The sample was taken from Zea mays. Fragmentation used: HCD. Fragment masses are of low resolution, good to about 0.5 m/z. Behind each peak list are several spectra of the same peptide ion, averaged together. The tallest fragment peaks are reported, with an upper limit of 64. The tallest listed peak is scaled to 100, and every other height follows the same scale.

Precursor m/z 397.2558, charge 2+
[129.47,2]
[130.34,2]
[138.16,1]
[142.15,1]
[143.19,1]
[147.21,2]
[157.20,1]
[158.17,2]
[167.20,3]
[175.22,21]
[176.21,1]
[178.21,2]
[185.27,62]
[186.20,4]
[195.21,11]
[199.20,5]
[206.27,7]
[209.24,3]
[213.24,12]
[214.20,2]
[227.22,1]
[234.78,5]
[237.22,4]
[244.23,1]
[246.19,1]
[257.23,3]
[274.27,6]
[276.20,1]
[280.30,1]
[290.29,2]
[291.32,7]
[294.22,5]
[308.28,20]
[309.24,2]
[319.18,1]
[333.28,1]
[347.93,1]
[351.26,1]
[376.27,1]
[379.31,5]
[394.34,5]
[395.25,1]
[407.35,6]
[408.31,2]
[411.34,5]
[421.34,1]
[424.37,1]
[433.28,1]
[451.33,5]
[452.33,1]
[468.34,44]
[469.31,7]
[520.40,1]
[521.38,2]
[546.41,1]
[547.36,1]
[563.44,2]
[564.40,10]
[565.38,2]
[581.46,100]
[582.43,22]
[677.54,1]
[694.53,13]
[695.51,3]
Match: VILGHVR [secure]
Matched intensity: 81% | Protein: Phosphoenolpyruvate carboxylase 1 (PEP1, P04711) | Species: Zea mays | Order not fixed by the main ion series: none
What each peak is: {"y1-NH3": 158.17, "y1": 175.22, "a2": 185.27, "b2-H2O": 195.21, "b2": 213.24, "y4++": 234.78, "y2-NH3": 257.23, "y2": 274.27, "y5++": 291.32, "b3-H2O": 308.28, "y3-NH3": 394.34, "y3-NH3 iso1": 395.25, "y3": 411.34, "y4-NH3": 451.33, "y4-NH3 iso1": 452.33, "y4": 468.34, "y4 iso1": 469.31, "y5-NH3": 564.40, "y5-NH3 iso1": 565.38, "y5": 581.46, "y5 iso1": 582.43, "y6": 694.53, "y6 iso1": 695.51}